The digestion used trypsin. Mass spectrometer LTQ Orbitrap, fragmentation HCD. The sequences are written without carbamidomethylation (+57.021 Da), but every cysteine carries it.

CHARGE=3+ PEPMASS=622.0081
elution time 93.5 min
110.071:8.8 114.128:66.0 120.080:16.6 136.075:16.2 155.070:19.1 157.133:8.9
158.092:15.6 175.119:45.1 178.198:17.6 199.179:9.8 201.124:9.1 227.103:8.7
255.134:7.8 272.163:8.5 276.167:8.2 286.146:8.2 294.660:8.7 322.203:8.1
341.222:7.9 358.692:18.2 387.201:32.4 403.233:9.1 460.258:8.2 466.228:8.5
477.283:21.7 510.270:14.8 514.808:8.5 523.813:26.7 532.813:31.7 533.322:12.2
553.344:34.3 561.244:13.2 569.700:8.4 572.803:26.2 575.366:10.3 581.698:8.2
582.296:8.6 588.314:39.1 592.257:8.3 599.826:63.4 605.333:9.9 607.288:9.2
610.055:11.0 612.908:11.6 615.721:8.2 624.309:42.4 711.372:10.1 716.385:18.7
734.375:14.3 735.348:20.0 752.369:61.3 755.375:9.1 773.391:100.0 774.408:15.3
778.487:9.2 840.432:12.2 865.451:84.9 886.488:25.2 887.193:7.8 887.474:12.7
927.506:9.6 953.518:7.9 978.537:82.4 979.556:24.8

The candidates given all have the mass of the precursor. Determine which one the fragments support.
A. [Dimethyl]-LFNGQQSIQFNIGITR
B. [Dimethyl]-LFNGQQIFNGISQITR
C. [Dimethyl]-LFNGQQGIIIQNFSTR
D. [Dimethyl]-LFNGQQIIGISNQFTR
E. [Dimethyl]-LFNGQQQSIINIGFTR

Option: C; peptide: [Dimethyl]-LFNGQQGIIIQNFSTR.

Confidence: probable
Peak labels: a1 = 114.128, F immonium = 120.080, y1-NH3 = 158.092, y1 = 175.119, y2 = 276.167, b3 = 403.233, b4 = 460.258, y4 = 510.270, b5 = 588.314, y5-NH3 = 607.288, y5 = 624.309, b6 = 716.385, y6-NH3 = 735.348, y6 = 752.369, b7-H2O = 755.375, b7 = 773.391, y7 = 865.451, b8 = 886.488, y8 = 978.537